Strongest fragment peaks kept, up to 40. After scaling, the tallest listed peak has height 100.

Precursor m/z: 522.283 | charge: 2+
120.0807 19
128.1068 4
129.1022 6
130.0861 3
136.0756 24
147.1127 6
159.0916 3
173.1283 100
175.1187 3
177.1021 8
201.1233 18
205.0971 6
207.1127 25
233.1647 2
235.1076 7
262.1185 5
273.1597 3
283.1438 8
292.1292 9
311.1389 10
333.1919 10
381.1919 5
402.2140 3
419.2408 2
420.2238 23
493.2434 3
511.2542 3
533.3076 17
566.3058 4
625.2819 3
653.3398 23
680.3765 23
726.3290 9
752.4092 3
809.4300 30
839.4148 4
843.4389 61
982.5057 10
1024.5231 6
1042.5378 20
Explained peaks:
  147.1127 y1
  333.1919 y2
  420.2238 y3
  533.3076 y4
  680.3765 y5
  843.4389 y6
  201.1233 b2
  511.2542 b4
  129.1022 y1-H2O
  130.0861 y1-NH3
  402.2140 y3-H2O
  493.2434 b4-H2O
  173.1283 a2
  283.1438 int. YF-CO
  311.1389 int. YF
  120.0807 immonium F
  136.0756 immonium Y
  159.0916 immonium W
Possible peptides: {"SIYFISWK": "firm"}
Explained intensity: 64% | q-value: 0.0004 | Observed mass: 1042.551 Da

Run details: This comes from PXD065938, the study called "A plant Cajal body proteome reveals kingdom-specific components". The analysed material came from Nicotiana benthamiana. Experimental condition: material: leaf nuclear fractions and isolated Cajal bodies; extract: fluorescence-activated sorted nuclei and particles, crosslink reversed; method: label-free, Orbitrap Exploris 480, top20 HCD; pooled peak list. The protease here was trypsin. Fragment peaks have been charge-reduced to 1+ wherever their charge could be determined.